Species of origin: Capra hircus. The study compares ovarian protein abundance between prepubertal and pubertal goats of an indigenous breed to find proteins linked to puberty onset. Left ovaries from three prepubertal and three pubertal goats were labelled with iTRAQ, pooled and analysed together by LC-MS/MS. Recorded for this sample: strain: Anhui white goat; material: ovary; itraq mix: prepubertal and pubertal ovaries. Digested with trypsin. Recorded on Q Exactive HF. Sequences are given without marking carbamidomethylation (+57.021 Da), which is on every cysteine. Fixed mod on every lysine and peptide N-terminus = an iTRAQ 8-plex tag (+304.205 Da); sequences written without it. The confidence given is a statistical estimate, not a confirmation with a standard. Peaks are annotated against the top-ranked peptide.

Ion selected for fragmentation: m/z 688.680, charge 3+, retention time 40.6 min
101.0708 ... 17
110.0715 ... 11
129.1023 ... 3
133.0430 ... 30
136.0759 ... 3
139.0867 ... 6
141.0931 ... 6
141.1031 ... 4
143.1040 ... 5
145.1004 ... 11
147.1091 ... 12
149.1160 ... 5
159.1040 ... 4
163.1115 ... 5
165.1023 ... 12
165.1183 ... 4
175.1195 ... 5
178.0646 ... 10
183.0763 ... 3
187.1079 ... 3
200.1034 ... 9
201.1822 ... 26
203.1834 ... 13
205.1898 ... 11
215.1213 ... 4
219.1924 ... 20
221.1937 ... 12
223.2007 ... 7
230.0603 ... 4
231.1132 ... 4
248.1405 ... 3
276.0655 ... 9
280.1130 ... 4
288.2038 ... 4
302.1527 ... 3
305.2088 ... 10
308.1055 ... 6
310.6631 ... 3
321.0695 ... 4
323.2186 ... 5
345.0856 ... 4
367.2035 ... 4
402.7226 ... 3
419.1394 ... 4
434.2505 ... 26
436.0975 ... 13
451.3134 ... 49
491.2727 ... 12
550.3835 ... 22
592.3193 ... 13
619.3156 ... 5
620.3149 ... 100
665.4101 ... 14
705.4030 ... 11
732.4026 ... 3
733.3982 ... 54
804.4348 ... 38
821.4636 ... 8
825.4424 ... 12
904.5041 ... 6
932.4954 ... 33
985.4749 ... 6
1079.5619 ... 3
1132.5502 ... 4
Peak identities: [(101.0708, "immonium Q"), (133.0430, "immonium C(cam)"), (200.1034, "AQ internal"), (276.0655, "CD internal"), (305.2088, "cleaved tag"), (308.1055, "FC internal"), (321.0695, "CC internal"), (434.2505, "b(1)"), (451.3134, "y(1)"), (491.2727, "b(2)"), (550.3835, "y(2)"), (592.3193, "a(3)"), (620.3149, "b(3)"), (665.4101, "y(3)"), (705.4030, "a(4)"), (733.3982, "b(4)"), (804.4348, "b(5)"), (825.4424, "y(4)"), (904.5041, "a(6)"), (932.4954, "b(6)"), (985.4749, "y(5)"), (1079.5619, "b(7)")]
Proposed peptide: EGEIAQFCCDVK
Conf.: 99%
Other contenders: n/a
Chemical formula: C74[13C]14H142N22[15N]2O28S2; Theoretical neutral mass: 2063.0277 Da; Explained intensity: 63%; Cleavages seen: 11 of 11; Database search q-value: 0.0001; Residues the ladder does not order: none